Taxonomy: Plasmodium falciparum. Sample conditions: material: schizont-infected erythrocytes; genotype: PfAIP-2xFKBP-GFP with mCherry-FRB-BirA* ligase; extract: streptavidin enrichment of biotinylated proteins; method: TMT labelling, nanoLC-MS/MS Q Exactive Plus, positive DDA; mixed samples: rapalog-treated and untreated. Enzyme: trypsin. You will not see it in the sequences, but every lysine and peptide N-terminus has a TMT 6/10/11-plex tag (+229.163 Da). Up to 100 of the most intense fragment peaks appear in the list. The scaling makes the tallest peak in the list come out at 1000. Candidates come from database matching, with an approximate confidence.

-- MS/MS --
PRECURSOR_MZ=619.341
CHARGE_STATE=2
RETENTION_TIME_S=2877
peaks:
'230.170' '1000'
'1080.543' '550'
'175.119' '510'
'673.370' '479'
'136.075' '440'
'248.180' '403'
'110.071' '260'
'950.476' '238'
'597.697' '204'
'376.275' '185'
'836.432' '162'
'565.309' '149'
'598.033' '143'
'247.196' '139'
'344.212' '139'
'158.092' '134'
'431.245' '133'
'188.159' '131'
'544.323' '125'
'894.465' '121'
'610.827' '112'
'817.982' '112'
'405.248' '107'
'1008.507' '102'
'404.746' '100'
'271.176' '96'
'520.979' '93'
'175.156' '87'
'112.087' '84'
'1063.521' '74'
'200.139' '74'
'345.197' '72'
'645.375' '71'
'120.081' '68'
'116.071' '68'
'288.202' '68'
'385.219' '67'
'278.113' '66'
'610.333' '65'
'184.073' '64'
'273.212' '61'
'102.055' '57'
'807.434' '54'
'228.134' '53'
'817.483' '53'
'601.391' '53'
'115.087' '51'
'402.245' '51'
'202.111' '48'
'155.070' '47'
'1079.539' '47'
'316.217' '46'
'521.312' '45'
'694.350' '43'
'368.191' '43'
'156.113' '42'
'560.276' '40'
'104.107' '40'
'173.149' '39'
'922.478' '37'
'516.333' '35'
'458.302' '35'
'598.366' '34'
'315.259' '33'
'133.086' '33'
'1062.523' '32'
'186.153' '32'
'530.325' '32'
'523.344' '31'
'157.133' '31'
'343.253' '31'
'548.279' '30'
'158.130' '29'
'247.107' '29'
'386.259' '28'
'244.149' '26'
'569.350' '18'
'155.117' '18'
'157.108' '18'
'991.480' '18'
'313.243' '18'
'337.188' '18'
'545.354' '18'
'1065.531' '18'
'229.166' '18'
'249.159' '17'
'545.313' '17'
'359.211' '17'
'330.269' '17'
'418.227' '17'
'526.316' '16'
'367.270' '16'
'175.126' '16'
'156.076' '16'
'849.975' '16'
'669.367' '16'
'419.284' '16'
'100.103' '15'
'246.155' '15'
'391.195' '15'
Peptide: NSLEYNLR
Reliability: 99%
PTMs: only the fixed ones
Molecular formula: C51[13C]4H89N14[15N]O17
Calculated mass: 1236.6665 Da
Intensity explained: 50%
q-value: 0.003
Protein match: Importin-7, putative (PF3D7_0706000, C0H4L1)
Location: 638-645
Taxon: Plasmodium falciparum
Observed mass: 1236.667 Da
Order not fixed by the main ion series: none
Peak assignments:
y1	175.119
y2	288.202
y3	402.245
y4	565.309
y5	694.350
y6	807.434
y7	894.465
b1	344.212
b2	431.245
b3	544.323
b4	673.370
b5	836.432
b6	950.476
y1-H2O	157.108
y1-NH3	158.092
y2-NH3	271.176
y3-NH3	385.219
y4-NH3	548.279
b3-H2O	526.316
a1	316.217
a3	516.333
a4	645.375
a6	922.478
precursor-H2O++	610.333
precursor-NH3++	610.827
YNL internal	391.195
imm. E	102.055
imm. R-NH3	112.087
imm. Y	136.075
intact tag	230.170